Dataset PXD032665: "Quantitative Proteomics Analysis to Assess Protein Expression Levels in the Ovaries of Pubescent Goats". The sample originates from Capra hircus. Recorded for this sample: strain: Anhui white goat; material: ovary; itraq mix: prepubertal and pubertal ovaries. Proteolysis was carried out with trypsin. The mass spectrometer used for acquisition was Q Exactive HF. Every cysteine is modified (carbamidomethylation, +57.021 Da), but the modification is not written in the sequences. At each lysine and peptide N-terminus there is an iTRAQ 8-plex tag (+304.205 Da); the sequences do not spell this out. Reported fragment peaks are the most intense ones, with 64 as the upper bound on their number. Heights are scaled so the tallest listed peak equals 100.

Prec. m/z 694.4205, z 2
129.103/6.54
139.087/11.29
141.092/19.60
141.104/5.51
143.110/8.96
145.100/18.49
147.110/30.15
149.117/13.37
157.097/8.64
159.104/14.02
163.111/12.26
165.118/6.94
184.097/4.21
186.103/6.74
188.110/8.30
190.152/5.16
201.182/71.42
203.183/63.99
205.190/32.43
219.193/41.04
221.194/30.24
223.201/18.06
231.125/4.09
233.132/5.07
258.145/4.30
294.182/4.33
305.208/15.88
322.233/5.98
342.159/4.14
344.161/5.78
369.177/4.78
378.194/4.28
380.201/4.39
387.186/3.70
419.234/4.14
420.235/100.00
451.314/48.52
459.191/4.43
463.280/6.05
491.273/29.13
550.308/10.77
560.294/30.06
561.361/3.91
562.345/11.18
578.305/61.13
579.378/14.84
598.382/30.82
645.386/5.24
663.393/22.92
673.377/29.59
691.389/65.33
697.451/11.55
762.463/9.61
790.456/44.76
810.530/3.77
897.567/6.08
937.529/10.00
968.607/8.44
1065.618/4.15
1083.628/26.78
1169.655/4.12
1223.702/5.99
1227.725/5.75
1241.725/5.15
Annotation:
451.314  y_1+ +K
598.382  y_2+ +F
697.451  y_3+ +V
810.530  y_4+ +L
897.567  y_5+ +S
968.607  y_6+ +A
420.235  b_1+ +D
491.273  b_2+ +A
578.305  b_3+ +S
691.389  b_4+ +L
790.456  b_5+ +V
937.529  b_6+ +F
560.294  b_3-H2O+
673.377  b_4-H2O+
463.280  a_2+
550.308  a_3+
663.393  a_4+
762.463  a_5+
305.208  tag ion
First choice: DASLVFK (confidence 99%)
Mods: only the fixed ones; Chemical formula: C50[13C]14H106N14[15N]2O17; Calculated monoisotopic mass: 1386.8332 Da; Precursor mass error: -4.9 ppm; Matched intensity: 48%; Bonds covered: 6 of 6; Precursor neutral mass: 1386.826 Da